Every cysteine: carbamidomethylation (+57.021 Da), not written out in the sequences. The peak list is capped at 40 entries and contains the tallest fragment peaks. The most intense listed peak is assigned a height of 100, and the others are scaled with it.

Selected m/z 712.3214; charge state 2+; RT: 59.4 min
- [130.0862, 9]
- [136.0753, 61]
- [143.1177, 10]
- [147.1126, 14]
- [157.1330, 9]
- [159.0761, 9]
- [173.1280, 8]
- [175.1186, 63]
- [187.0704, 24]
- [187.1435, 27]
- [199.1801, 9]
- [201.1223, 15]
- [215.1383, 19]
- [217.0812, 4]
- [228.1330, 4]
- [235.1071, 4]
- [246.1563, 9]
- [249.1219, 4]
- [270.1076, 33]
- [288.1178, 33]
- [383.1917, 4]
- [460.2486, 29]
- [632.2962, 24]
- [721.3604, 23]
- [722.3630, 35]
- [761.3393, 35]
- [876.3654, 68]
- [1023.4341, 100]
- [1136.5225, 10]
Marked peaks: 175.1186: y1 +R, 460.2486: y4 +LGD, 632.2962: y6 +GD, 761.3393: y7 +E, 876.3654: y8 +D, 1023.4341: y9 +F, 1136.5225: y10 +L, 187.0704: b2 +GE, 288.1178: b3 +T, 270.1076: b3-H2O, 383.1917: b4-H2O, 159.0761: a2, 187.1435: int TL-CO, 215.1383: int TL
Candidate peptides:
1. GETLFDEGDLGDR - 99%
Modifications: none | Precursor mass error: +1.4 ppm | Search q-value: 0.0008 | Neutral mass: 1422.628 Da

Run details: Conditions of this sample: organism: Homo sapiens (ancient); material: dental calculus; extract: demineralized, SP3 protein extraction. Cleavage enzyme: trypsin. The mass spectrometer was Q Exactive.